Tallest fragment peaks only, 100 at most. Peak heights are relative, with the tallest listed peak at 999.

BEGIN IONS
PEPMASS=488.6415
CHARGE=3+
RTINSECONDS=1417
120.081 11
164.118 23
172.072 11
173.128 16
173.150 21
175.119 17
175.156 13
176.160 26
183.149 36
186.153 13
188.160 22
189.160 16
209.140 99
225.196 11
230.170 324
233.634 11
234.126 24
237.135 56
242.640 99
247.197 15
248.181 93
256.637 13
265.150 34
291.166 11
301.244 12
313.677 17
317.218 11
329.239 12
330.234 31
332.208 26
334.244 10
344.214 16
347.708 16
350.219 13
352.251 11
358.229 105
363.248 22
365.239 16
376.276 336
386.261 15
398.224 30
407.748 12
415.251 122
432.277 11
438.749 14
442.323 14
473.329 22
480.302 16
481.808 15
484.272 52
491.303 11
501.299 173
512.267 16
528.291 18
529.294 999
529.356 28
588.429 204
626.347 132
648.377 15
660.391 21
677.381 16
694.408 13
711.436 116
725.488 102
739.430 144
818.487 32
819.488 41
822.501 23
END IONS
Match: (tmt)-QGNPIHVLK(tmt), very high
Modified residues: a TMT 6/10/11-plex tag on the N-terminus and a TMT 6/10/11-plex tag on K9
Chemical formula: C61[13C]8H116N16[15N]2O16
Theoretical neutral mass: 1462.9026 Da
Share of listed intensity explained: 74%
Precursor neutral mass: 1462.903 Da
Fragment annotation: internal-GN (172.072), internal-HV-CO (209.140), tag ion (230.170), internal-HV (237.135), a1 (330.234), internal-IHV (350.219), b1 (358.229), y4++ (363.248), y1 (376.276), b2-NH3 (398.224), b2 (415.251), b6++ (438.749), a3 (501.299), b3-NH3 (512.267), b3 (529.294), y3 (588.429), b4 (626.347), a5 (711.436), y4 (725.488), b5 (739.430)

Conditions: This one is from Rattus norvegicus. Experimental condition: material: whole brain. Digest: trypsin. Fragment spectra were generated by HCD and measured on Orbitrap Fusion.